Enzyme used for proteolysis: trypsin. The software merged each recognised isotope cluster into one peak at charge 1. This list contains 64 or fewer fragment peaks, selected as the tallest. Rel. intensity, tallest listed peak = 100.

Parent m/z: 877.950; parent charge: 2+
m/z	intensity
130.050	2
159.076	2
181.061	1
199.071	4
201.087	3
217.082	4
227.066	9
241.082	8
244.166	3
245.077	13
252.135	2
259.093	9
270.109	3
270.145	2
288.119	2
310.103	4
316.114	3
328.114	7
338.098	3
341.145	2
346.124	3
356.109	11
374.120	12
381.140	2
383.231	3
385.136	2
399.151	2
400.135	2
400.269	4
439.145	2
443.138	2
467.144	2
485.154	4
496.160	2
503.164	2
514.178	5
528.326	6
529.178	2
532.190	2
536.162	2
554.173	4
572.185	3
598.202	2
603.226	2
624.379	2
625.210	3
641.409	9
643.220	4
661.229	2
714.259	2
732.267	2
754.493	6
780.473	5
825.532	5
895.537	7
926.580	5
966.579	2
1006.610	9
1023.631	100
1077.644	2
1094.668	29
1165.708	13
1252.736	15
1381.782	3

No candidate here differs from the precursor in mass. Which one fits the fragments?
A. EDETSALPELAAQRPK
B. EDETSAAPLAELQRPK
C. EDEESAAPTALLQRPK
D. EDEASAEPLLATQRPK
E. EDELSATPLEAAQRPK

C, which is EDEESAAPTALLQRPK. b and y ions that find a matching peak: 6 for A, 7 for B, 17 for C, 11 for D and 6 for E.

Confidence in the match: 99%
What each peak is: 1023.631 y9+, 1094.668 y10+, 1252.736 y12+, 245.077 b2+, 1165.708 y11+, 374.120 b3+, 356.109 b3-H2O+, 227.066 b2-H2O+, 1006.610 y9-NH3+, 259.093 internal EE, 641.409 y5+, 241.082 internal EE-H2O, 754.493 y6+, 528.326 y4+, 825.532 y7+, 926.580 y8+, 400.269 y3+, 485.154 b4-H2O+, 217.082 a2+, 643.220 b6-H2O+, 270.109 internal ESA-H2O, 1381.782 y13+, 572.185 b5-H2O+, 244.166 y2+, 383.231 internal PTAL, 346.124 a3+, 270.145 internal APT, 661.229 b6+, 503.164 b4+, 1077.644 y10-NH3+, 159.076 internal SA, 288.119 internal ESA, 714.259 b7-H2O+, 252.135 internal APT-H2O, 624.379 y5-NH3+, 732.267 b7+